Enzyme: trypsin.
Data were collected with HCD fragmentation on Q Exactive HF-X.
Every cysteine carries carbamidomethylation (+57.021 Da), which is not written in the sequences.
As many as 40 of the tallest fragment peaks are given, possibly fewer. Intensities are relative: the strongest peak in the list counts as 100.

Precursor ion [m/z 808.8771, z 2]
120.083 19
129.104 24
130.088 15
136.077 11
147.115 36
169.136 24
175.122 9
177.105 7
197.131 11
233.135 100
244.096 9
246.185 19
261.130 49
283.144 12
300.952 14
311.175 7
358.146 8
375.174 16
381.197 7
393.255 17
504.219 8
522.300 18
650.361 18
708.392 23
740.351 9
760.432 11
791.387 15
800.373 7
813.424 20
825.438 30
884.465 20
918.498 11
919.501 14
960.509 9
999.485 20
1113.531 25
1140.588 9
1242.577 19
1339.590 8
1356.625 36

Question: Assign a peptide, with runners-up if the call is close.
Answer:
1. M(+15.99)LNENDAYQEFVK (prob. 99%)

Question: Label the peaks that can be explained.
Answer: 233.135 a2, 261.130 b2, 1356.625 y11, 147.115 y1, 1113.531 y9, 129.104 y1-H2O, 884.465 y7, 813.424 y6, 999.485 y8, 1242.577 y10, 120.083 F immonium, 246.185 y2, 650.361 y5, 522.300 y4, 393.255 y3, 375.174 b3, 130.088 y1-NH3, 136.077 Y immonium, 197.131 b2-CH4SO, 244.096 int. NE, 358.146 b3-NH3, 504.219 b4, 1339.590 y11-NH3, 311.175 b3-CH4SO

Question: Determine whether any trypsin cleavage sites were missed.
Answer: The peptide contains none.